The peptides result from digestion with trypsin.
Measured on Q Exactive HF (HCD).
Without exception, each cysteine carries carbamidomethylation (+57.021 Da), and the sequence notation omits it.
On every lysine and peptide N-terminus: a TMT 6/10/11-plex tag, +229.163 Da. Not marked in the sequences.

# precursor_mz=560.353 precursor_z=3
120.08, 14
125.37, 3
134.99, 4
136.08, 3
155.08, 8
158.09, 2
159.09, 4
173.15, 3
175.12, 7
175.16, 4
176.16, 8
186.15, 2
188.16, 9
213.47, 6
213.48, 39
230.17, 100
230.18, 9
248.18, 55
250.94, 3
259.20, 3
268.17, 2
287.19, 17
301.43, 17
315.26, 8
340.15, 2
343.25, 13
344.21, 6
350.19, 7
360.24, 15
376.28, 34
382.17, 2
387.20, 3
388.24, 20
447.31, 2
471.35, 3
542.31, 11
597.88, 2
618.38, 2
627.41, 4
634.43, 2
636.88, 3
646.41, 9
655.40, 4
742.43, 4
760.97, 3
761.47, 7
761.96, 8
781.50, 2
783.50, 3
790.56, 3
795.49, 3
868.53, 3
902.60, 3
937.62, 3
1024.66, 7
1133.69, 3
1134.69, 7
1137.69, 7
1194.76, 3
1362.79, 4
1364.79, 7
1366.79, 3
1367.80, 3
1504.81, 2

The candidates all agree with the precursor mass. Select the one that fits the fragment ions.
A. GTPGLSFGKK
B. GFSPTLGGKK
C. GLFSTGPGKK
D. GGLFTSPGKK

Final answer: A, GTPGLSFGKK. Count of matched b and y ions: 12 for A, 3 for B, 3 for C and 4 for D.

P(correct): 99%
What each peak is:
ion	m/z
F immonium	120.08
whole tag	230.17
a1	259.20
int. PGL	268.17
b1	287.19
a2	360.24
y1	376.28
b2	388.24
b4	542.31
y7++	597.88
a5	627.41
y8++	646.41
b5	655.40
b6	742.43
y3	790.56
y4	937.62
y5	1024.66
y7	1194.76